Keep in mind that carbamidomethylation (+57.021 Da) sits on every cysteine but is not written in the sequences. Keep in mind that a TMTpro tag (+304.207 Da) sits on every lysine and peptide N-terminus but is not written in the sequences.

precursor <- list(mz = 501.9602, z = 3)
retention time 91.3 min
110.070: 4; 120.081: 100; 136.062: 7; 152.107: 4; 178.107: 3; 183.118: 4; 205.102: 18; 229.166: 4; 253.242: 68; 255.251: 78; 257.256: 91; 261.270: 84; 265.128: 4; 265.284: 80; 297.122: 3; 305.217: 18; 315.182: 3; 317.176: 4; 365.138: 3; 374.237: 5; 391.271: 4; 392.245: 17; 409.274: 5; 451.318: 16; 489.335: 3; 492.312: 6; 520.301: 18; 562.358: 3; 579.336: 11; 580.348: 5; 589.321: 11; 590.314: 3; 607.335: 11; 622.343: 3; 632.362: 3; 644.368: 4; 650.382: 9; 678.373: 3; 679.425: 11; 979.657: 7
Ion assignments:
| m/z | ion |
|---|---|
| 120.081 | imm. F |
| 392.245 | b_1+ |
| 451.318 | y_1+ |
| 492.312 | a_2+ |
| 520.301 | b_2+ |
| 579.336 | a_3+ |
| 589.321 | b_3-H2O+ |
| 590.314 | b_3-NH3+ |
| 607.335 | b_3+ |
| 678.373 | b_4+ |
| 679.425 | y_3+ |
Sequences that fit:
#1 SQSAFDLK (confidence 98%)
Modified residues: only the fixed ones
Molecular formula: C55[13C]14H112N12[15N]4O20
Precursor error: -0.1 ppm
Bonds covered: 6 of 7
Species: Cricetulus griseus
Measured neutral mass: 1502.859 Da
Order taken from the database: D6-L7

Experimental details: This one is from Cricetulus griseus. Sample details: run type: fraction series; strain: CHO-K1 GS; material: cells; extract: tryptic peptides, high pH reversed-phase fraction; fraction: fraction 3. For digestion, trypsin was used. Note that the instrument was timsTOF Pro.